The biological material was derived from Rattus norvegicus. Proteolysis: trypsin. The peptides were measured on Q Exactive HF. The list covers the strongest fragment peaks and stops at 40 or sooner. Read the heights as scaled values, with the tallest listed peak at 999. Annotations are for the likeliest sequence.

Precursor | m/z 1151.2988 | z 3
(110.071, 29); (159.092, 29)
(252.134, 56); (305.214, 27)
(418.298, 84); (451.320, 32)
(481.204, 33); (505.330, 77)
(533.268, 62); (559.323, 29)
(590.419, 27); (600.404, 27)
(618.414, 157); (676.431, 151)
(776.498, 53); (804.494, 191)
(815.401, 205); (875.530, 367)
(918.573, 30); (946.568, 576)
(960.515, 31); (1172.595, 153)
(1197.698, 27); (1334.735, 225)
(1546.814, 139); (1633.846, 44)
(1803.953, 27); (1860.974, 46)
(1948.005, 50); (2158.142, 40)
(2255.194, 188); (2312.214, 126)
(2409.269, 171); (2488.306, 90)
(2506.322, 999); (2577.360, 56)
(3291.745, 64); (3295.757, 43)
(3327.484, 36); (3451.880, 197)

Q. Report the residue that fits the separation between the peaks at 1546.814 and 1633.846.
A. Delta = 87.032; match: serine (S) (residue mass 87.032).

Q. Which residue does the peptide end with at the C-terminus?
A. R, that is, arginine.

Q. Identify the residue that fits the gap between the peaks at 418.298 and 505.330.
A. Gap: 87.032 | Match: serine (S) | Residue mass: 87.032

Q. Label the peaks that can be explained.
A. 159.09 immonium W, 252.13 int. PPG, 305.21 tag ion, 418.30 b1, 505.33 b2, 533.27 y5, 559.32 int. PPGPPL, 590.42 a3, 600.40 b3-H2O, 618.41 b3, 776.50 a4, 804.49 b4, 815.40 y9, 875.53 b5, 918.57 a6, 946.57 b6, 1197.70 b9, 1334.74 y11, 1546.81 y13, 1633.85 y14, 1803.95 y16, 1860.97 y17, 1948.01 y18, 2158.14 y20, 2255.19 y21, 2312.21 y22, 2409.27 y23, 2488.31 y24-H2O, 2506.32 y24, 2577.36 y25, 3451.88 prec

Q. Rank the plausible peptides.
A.
#1 [+304.2071]-LSLWAAPPGPPLSGGLSPDSK[+304.2071]PGGAPSSSR | 0.99